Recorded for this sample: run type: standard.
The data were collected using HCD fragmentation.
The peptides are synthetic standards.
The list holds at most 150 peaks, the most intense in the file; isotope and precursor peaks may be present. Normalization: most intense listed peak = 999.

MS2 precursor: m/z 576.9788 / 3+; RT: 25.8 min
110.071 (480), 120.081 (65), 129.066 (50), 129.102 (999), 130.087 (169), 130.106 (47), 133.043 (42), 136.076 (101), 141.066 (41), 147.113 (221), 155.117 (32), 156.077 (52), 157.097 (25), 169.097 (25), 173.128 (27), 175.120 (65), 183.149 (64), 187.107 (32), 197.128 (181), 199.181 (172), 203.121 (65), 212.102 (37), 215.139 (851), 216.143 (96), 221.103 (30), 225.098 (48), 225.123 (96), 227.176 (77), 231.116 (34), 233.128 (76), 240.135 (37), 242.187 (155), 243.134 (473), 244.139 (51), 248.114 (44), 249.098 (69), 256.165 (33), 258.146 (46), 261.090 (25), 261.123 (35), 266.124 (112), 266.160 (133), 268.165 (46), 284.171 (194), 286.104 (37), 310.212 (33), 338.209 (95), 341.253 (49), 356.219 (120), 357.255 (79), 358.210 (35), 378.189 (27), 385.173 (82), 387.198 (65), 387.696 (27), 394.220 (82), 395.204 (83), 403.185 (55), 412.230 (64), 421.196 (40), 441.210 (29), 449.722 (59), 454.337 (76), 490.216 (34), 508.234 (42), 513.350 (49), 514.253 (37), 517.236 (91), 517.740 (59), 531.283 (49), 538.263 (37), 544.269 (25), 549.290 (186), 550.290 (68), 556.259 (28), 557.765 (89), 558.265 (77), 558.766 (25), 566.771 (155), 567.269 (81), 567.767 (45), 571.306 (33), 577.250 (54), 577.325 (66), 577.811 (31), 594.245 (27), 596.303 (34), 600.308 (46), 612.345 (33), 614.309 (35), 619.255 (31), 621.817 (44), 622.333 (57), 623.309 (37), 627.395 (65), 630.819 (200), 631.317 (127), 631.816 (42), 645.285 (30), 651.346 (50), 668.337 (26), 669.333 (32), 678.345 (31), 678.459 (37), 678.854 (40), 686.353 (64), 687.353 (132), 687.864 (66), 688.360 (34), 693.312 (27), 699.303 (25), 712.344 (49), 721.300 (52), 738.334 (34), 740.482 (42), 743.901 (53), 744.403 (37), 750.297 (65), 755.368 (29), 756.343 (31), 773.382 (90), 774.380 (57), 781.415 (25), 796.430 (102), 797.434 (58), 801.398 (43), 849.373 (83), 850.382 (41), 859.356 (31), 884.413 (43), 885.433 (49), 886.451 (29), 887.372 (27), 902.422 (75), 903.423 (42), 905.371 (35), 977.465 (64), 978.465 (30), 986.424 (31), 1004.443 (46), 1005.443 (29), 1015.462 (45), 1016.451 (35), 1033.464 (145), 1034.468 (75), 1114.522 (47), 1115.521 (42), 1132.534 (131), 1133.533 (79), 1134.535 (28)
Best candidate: ELLLKVMESHHQHK
Assignment confidence: 99%
Not ruled out: -
Modified residues: none; Molecular formula: C76H125N23O21S; Calculated mass: 1727.9141 Da; Explained intensity: 68%; Backbone bonds with an ion: 12 of 13; Measured neutral mass: 1727.915 Da; Order taken from the database: E1-L2
What each peak is:
| m/z | ion |
|---|---|
| 129.102 | y1-H2O |
| 215.139 | a2 |
| 110.071 | imm. H |
| 243.134 | b2 |
| 147.113 | y1 |
| 630.819 | y10(2+) |
| 284.171 | y2 |
| 549.290 | y4 |
| 199.181 | internal-LL-CO |
| 130.087 | y1-NH3 |
| 242.187 | internal-LK |
| 566.771 | y9(2+) |
| 1033.464 | y8 |
| 266.160 | y2-H2O |
| 687.353 | y11(2+) |
| 1132.534 | y9 |
| 631.317 | y10(2+) isotope |
| 356.219 | b3 |
| 266.124 | internal-HQ |
| 225.123 | b2-H2O |
| 216.143 | a2 isotope |
| 338.209 | b3-H2O |
| 517.236 | y8(2+) |
| 773.382 | y6 |
| 557.765 | y9-H2O(2+) |
| 395.204 | y3-NH3 |
| 394.220 | y3-H2O |
| 567.269 | y9(2+) isotope |
| 1133.533 | y9 isotope |
| 227.176 | internal-LL |
| 558.265 | y9-H2O(2+) isotope |
| 454.337 | internal-LLKV |
| 1034.468 | y8 isotope |
| 902.422 | y7 |
| 550.290 | y4 isotope |
| 387.198 | y6(2+) |
| 203.121 | internal-VM-CO |
| 686.353 | y5 |
| 412.230 | y3 |
| 517.740 | y8(2+) isotope |
| 774.380 | y6 isotope |
| 403.185 | internal-HHQ |
| 743.901 | y12(2+) |
| 244.139 | b2 isotope |
| 341.253 | internal-LKV |
| 531.283 | y4-H2O |
| 225.098 | internal-SH |
| 130.106 | y1-H2O isotope |
| 1114.522 | y9-H2O |
| 1015.462 | y8-H2O |
| 567.767 | y9(2+) 2nd isotope |
| 621.817 | y10-H2O(2+) |
| 884.413 | y7-H2O |
| 903.423 | y7 isotope |
| 1115.521 | y9-H2O isotope |
| 631.816 | y10(2+) 2nd isotope |
| 508.234 | y8-H2O(2+) |
| 678.854 | y11-NH3(2+) |
| 678.459 | b6-H2O |
| 744.403 | y12(2+) isotope |
| 490.216 | internal-SHHQ |
| 231.116 | internal-VM |
| 571.306 | prec-NH3(3+) |
| 755.368 | y6-H2O |
| 1134.535 | y9 2nd isotope |
| 378.189 | y6-H2O(2+) |
| 558.766 | y9-H2O(2+) 2nd isotope |
| 261.090 | internal-ME |